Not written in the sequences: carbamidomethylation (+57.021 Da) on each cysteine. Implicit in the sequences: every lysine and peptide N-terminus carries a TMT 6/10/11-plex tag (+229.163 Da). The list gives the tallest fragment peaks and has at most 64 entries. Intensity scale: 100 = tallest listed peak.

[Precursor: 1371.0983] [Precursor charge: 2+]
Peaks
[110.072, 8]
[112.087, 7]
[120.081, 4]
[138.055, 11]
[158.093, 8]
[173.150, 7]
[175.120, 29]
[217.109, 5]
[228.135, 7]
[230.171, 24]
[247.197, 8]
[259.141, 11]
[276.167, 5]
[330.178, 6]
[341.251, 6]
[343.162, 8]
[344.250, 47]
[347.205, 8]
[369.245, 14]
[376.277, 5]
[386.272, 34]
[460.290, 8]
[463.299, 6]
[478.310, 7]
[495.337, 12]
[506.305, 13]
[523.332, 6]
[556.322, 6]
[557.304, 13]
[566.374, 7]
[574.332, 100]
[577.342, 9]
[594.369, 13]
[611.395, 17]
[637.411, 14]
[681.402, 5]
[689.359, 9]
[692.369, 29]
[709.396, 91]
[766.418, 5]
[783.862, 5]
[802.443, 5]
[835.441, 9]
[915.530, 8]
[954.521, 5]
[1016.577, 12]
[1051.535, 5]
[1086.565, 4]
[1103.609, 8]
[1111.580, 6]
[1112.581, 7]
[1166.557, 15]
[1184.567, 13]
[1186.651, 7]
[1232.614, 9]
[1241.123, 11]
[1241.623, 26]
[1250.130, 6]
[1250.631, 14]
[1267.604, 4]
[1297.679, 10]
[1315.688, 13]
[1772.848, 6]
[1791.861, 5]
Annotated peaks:
175.120 → y1+ +R
276.167 → y2+ +T
347.205 → y3+ +A
460.290 → y4+ +L
574.332 → y5+ +N
689.359 → y6+ +D
802.443 → y7+ +L
915.530 → y8+ +I
1016.577 → y9+ +T
386.272 → b1+ +R
523.332 → b2+ +H
594.369 → b3+ +A
709.396 → b4+ +D
766.418 → b5+ +G
158.093 → y1-NH3+
259.141 → y2-NH3+
330.178 → y3-NH3+
556.322 → y5-H2O+
557.304 → y5-NH3+
1166.557 → y10-NH3+
506.305 → b2-NH3+
577.342 → b3-NH3+
692.369 → b4-NH3+
835.441 → b6-H3PO4+
1184.567 → b9-H3PO4+
495.337 → a2+
566.374 → a3+
681.402 → a4+
228.135 → internal-NL
343.162 → internal-LDN
110.072 → Imm-H
112.087 → Imm-R-NH3
120.081 → Imm-F
230.171 → tag ion
Peptide call: RHADGS[Phospho]FSDEM[Oxidation]S[Phospho]TILDNLATR
Confidence: 40%
Other possibilities: RHADGSFS[Phospho]DEM[Oxidation]S[Phospho]TILDNLATR (30%); RHADGS[Phospho]FS[Phospho]DEM[Oxidation]STILDNLATR (20%)
Species: Mus musculus

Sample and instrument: The sample under study is from Mus musculus. Sample details: strain: C57BL/6J; material: pancreatic islets.